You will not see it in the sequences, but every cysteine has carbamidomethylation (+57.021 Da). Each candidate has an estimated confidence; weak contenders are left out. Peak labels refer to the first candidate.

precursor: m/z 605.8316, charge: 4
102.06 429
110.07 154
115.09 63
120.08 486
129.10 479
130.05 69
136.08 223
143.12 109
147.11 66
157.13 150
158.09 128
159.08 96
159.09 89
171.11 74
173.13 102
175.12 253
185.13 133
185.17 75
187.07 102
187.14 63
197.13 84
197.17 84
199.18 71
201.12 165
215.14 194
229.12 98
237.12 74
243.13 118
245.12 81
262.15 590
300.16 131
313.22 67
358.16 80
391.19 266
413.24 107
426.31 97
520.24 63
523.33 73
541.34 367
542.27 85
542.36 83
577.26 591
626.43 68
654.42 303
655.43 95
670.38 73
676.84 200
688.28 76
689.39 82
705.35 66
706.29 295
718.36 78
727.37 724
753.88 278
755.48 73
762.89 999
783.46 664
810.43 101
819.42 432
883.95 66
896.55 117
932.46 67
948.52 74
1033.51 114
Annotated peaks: y1 (175.12), y2 (262.15), y3 (391.19), y4 (520.24), y5 (577.26), y8 (932.46), y9 (1033.51), y11^2+ (676.84), y12^2+ (727.37), y13^2+ (762.89), y14^2+ (819.42), y15^2+ (883.95), b3 (313.22), b4 (426.31), b5 (541.34), b6 (654.42), b7 (783.46), b8 (896.55), y1-NH3 (158.09), y2-NH3 (245.12), y12-H2O^2+ (718.36), y13-H2O^2+ (753.88), y14-H2O^2+ (810.43), b5-H2O (523.33), a6 (626.43), LA-CO internal (157.13), EG-CO internal (159.08), LA internal (185.13), EG internal (187.07), TL-CO internal (187.14), TL-H2O internal (197.13), LD-CO internal (201.12), TL internal (215.14), LD internal (229.12), LE internal (243.13), ALD internal (300.16), DLE internal (358.16), LALD internal (413.24), imm. E (102.06), imm. Y (136.08)
Matches:
* KLALDLEIATYRTLLEGEESR (firm, 99%)
PTMs: none | Elemental formula: C106H178N28O36 | Monoisotopic mass: 2419.2959 Da | Organism: Homo sapiens | Precursor neutral mass: 2419.297 Da

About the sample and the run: The sample was obtained from Homo sapiens. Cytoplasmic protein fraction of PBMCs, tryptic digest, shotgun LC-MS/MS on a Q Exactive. The sample: material: peripheral blood mononuclear cells; treatment: inflammatory stimulation plus dexamethasone; extract: cytoplasmic proteins. Fragmentation = HCD.